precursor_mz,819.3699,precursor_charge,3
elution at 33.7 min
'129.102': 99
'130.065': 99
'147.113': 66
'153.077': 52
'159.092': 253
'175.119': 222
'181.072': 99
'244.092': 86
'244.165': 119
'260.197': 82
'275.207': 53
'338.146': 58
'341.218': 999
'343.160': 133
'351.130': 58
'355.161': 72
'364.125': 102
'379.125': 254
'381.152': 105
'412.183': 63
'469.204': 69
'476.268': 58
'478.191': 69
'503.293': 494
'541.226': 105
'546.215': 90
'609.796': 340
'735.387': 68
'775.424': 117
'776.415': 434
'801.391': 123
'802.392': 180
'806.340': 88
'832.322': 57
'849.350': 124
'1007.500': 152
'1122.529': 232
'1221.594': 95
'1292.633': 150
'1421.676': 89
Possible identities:
1) (carb)-HAEPEQNWEAVDGSQTETEKK, probability 99%
Molecular formula: C102H154N30O41
Share of listed intensity explained: 32%
Protein match: Cation-independent mannose-6-phosphate receptor (IGF2R, P11717)
Protein positions: 492-512
Protein's organism: Homo sapiens
Neutral mass: 2455.088 Da
Stretches of unproven order: A2-E3, P4-N7, G13-Q15, T16-E19
Explained peaks: 159.092 = Imm-W; 1122.529 = y10; 1007.500 = y9; 1292.633 = y12; 343.160 = int. AVDG; 849.350 = b7; 381.152 = b3; 129.102 = y1-H2O; 181.072 = b1; 1221.594 = y11; 1421.676 = y13; 355.161 = int. PEQ; 469.204 = int. PEQN; 735.387 = y6; 147.113 = y1; 832.322 = b7-NH3; 275.207 = y2; 153.077 = a1

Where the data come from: Source species: Homo sapiens. Recorded for this sample: clinical group: histologically normal; time: adult; material: CD4+ T cells; extract: basic reversed-phase peptide fractionation; method: basic reversed-phase fractionation, LTQ Orbitrap Elite; fraction: 04. Protein cleavage by trypsin. Fragmentation | HCD.